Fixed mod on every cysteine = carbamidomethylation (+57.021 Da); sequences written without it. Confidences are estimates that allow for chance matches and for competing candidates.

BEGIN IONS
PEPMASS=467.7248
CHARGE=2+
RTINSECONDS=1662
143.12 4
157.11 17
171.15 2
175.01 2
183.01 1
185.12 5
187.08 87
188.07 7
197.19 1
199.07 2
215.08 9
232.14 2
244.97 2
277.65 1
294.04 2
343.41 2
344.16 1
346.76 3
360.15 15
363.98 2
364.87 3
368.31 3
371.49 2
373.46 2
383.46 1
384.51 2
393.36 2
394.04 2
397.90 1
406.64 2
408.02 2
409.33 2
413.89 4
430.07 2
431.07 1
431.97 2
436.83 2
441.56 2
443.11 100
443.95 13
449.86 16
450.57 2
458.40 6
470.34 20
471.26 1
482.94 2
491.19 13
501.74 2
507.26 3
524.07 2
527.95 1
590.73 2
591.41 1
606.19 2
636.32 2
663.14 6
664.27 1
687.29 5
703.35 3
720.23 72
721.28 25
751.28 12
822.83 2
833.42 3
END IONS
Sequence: TLGGDMQGR
Certainty: 99%
Other possibilities: none
Modified residues: none
Calculated mass: 933.4338 Da
Precursor error: +1.3 ppm
Intensity explained: 49%
Bonds covered: 8 of 8
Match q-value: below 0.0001
Protein match: Fructose-1,6-bisphosphatase (glpX, D6GTZ3)
Location: 223-231
Precursor neutral mass: 933.435 Da
Order not fixed by the main ion series: none
Identified fragments:
175.01 → y1 +R
360.15 → y3 +QG
491.19 → y4 +M
606.19 → y5 +D
663.14 → y6 +G
720.23 → y7 +G
833.42 → y8 +L
215.08 → b2 +TL
703.35 → b7
157.11 → y1-18
187.08 → a2
664.27 → y6 isotope
721.28 → y7 isotope

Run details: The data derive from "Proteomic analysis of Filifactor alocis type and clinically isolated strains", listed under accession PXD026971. Sample: Filifactor alocis. Conditions of this sample: material: cells; medium: fastidious anaerobe agar; time: 3 days; extract: tryptic digest (PreOmics iST). The peptides come from proteins digested with trypsin. Instrument: Orbitrap Fusion (fragmentation by HCD). MS2 resolution: low (0.5 m/z tolerance).